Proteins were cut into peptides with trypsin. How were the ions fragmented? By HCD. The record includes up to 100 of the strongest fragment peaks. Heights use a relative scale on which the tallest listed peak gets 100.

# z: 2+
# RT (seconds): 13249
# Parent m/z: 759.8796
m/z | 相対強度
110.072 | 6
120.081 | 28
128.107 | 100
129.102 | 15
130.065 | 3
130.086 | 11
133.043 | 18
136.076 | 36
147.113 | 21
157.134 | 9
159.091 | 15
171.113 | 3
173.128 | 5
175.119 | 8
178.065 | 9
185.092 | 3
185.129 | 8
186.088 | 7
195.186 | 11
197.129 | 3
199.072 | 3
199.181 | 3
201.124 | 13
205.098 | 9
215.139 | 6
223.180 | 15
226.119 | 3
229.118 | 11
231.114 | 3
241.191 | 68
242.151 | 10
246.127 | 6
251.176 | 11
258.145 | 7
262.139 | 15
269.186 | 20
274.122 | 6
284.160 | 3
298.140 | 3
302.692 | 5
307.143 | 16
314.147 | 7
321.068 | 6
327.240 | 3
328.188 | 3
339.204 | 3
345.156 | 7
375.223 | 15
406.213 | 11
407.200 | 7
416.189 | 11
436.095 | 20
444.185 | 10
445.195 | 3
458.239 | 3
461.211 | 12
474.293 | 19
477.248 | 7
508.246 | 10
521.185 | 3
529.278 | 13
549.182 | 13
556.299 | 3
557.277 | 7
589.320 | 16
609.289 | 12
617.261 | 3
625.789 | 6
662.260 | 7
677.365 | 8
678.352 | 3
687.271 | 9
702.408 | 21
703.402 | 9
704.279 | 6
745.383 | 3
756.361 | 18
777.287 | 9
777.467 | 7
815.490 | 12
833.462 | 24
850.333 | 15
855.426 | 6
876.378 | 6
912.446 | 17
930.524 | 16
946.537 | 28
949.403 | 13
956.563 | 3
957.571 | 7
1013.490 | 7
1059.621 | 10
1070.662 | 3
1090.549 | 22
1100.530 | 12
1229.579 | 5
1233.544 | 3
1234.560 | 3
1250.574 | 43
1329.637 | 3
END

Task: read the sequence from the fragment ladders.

The neutral mass is 1517.745 Da for the 2+ precursor at m/z 759.8796.

y ions: C-terminus first, starting mass water plus a proton (19.018):
y1 147.113: +128.095 = K
y2 262.139: +115.026 = D
y3 375.223: +113.084 = L/I
y4 474.293: +99.070 = V
y5 589.320: +115.027 = D
y6 702.408: +113.088 = L/I
y7 815.490: +113.082 = L/I
y8 930.524: +115.034 = D
y9 1090.549: +160.025 = C(+57.02)
y10 1250.574: +160.025 = C(+57.02)
Going from the last y ion to the whole peptide (MH+): 268.18 = a gap, left open

Reading from the N-terminal end, the b series starts at a proton (1.007):
b 269.186: +268.179 = a gap, left open
b 704.279: +435.093 = a gap, left open

The steps fix [268.179 Da]C(cam)C(cam)DLLDVLDK, where a mass stands for residues that they leave open. Each L may be isoleucine.

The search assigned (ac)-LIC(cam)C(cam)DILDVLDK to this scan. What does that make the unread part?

268.179 Da is (ac)-LI, whose residues add up to 268.179.
The peptide's calculated mass is 1517.747 Da.

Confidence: 99%
Marked peaks: {"a1+": 128.107, "a2+": 241.191, "y10+": 1250.574, "y9+": 1090.549, "y1+": 147.113, "y6+": 702.408, "internal-C(cam)C(cam)D": 436.095, "b2+": 269.186, "y4+": 474.293, "imm C(cam)": 133.043, "b7-H2O+": 912.446, "y5+": 589.320, "y8+": 930.524, "y1-H2O+": 129.102, "y2+": 262.139, "y3+": 375.223, "internal-IC(cam)C(cam)D": 549.182, "y7+": 815.490, "b2-H2O+": 251.176, "y1-NH3+": 130.086, "y10++": 625.789, "b5+": 704.279, "internal-LDV": 328.188, "y10-NH3+": 1233.544}